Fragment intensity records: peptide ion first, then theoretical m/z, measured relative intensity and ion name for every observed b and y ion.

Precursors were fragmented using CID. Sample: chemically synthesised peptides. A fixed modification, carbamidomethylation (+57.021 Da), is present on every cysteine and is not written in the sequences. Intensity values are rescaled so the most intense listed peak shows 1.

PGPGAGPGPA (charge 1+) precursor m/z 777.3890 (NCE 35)
244.129,0.01 = y3
309.156,0.02 = b4
341.182,0.10 = y4
380.193,0.12 = b5
398.203,0.23 = y5
437.214,0.17 = b6
469.241,0.03 = y6
526.262,0.02 = y7
534.267,0.02 = b7
591.289,0.05 = b8
623.315,1.00 = y8
680.336,0.10 = y9
688.341,0.04 = b9

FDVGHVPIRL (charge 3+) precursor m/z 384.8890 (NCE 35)
249.674,0.16 = y4^2+
263.103,0.21 = b2
278.629,0.03 = b5^2+
299.208,0.04 = y5^2+
328.164,0.20 = b6^2+
362.171,0.03 = b3
367.737,0.05 = y6^2+
396.248,0.11 = y7^2+
401.287,0.01 = y3
445.782,1.00 = y8^2+
498.340,0.41 = y4
503.296,0.35 = y9^2+
556.251,0.13 = b5
597.408,0.03 = y5
655.320,0.03 = b6

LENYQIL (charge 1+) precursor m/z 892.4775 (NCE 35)
357.177,0.03 = b3
373.245,0.03 = y3
520.240,0.08 = b4
536.308,0.02 = y4
648.299,0.33 = b5
650.351,0.05 = y5
761.383,1.00 = b6
779.393,0.02 = y6

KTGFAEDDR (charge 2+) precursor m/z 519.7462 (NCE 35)
175.119,0.22 = y1
230.150,0.04 = b2
290.146,0.95 = y2
376.664,0.03 = y6^2+
405.173,0.07 = y3
432.690,0.03 = b8^2+
434.240,0.03 = b4
455.699,0.04 = y8^2+
505.277,0.10 = b5
534.215,0.06 = y4
605.253,0.13 = y5
634.320,0.05 = b6
749.346,1.00 = b7
752.321,0.07 = y6
809.342,0.38 = y7
864.373,0.20 = b8
910.390,0.67 = y8

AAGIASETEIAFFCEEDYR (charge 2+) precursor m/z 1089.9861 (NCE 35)
338.182,0.07 = y2
453.209,0.04 = y3
471.256,0.03 = b6
582.252,0.12 = y4
600.299,0.03 = b7
618.753,0.03 = y9^2+
675.295,0.02 = y10^2+
701.346,0.05 = b8
711.294,0.19 = y5
739.816,0.01 = y11^2+
790.340,0.02 = y12^2+
830.389,0.13 = b9
854.862,0.06 = y13^2+
871.325,0.42 = y6
933.896,0.05 = y15^2+
943.473,0.33 = b10
990.438,0.01 = y16^2+
1014.510,0.29 = b11
1018.393,0.79 = y7
1054.468,0.08 = y18^2+
1161.579,0.25 = b12
1165.462,1.00 = y8
1236.499,0.91 = y9
1308.647,0.14 = b13
1349.583,0.36 = y10
1468.678,0.09 = b14
1478.626,0.25 = y11
1579.673,0.24 = y12
1597.720,0.06 = b15
1708.716,0.06 = y13
1726.763,0.03 = b16
1795.748,0.14 = y14
1841.790,0.08 = b17
1866.785,0.04 = y15

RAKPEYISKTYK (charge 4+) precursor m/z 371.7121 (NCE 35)
147.113,0.18 = y1
206.116,0.19 = y3^2+
227.150,0.10 = b4^2+
228.146,0.13 = b2
247.150,0.04 = y6^3+
249.138,0.11 = b6^3+
270.163,0.04 = y4^2+
286.833,0.04 = b7^3+
291.672,0.12 = b5^2+
310.176,0.36 = y2
313.679,0.03 = y5^2+
315.843,0.02 = b8^3+
344.518,0.01 = y8^3+
356.240,0.49 = b3
358.542,0.16 = b9^3+
373.203,0.01 = b6^2+
376.869,0.04 = y9^3+
392.224,0.14 = b10^3+
411.224,0.68 = y3
419.568,0.02 = y10^3+
429.745,0.46 = b7^2+
443.247,0.05 = y11^3+
446.579,0.45 = b11^3+
451.753,0.09 = y7^2+
453.293,0.05 = b4
473.261,0.16 = b8^2+
516.274,0.04 = y8^2+
537.309,1.00 = b9^2+
539.319,0.06 = y4
564.800,0.12 = y9^2+
582.336,0.05 = b5
587.833,0.04 = b10^2+
626.351,0.09 = y5
628.848,0.01 = y10^2+
669.364,0.03 = b11^2+
739.435,0.01 = y6
745.399,0.03 = b6
858.483,0.06 = b7

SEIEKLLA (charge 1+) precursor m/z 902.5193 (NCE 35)
330.166,0.02 = b3
444.318,0.04 = y4
459.209,0.12 = b4
573.361,0.03 = y5
587.304,0.14 = b5
686.445,0.02 = y6
700.388,0.64 = b6
813.472,1.00 = b7

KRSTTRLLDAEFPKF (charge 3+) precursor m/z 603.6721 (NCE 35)
294.181,0.01 = y2
391.234,0.04 = y3
536.317,0.10 = b9^2+
538.302,0.03 = y4
571.836,0.03 = b10^2+
636.357,0.20 = b11^2+
709.891,1.00 = b12^2+
730.432,0.01 = b6
738.382,0.03 = y6
758.418,0.03 = b13^2+
822.465,0.11 = b14^2+